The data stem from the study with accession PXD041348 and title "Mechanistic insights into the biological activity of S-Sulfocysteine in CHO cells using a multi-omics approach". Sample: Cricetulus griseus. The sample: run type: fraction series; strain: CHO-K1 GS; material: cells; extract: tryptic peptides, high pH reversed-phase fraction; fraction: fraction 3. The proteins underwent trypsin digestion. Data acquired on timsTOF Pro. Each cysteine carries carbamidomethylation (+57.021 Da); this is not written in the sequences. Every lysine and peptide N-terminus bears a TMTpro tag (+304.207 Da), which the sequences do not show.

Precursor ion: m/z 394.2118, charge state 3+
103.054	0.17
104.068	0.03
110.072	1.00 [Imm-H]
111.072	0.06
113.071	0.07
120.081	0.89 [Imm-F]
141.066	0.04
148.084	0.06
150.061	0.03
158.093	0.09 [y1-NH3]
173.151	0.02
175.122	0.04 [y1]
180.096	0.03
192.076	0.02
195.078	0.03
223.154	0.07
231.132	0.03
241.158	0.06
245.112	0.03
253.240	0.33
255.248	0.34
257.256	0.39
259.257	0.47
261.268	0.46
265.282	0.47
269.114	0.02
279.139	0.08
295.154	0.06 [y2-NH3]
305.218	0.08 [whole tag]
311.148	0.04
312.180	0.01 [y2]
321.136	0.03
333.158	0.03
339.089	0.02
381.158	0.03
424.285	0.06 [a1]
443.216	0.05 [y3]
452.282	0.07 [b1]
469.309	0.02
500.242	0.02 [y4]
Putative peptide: FQTGMHR [very strong, 98%]
Precursor error: -0.7 ppm
Cleavages seen: 5 of 6
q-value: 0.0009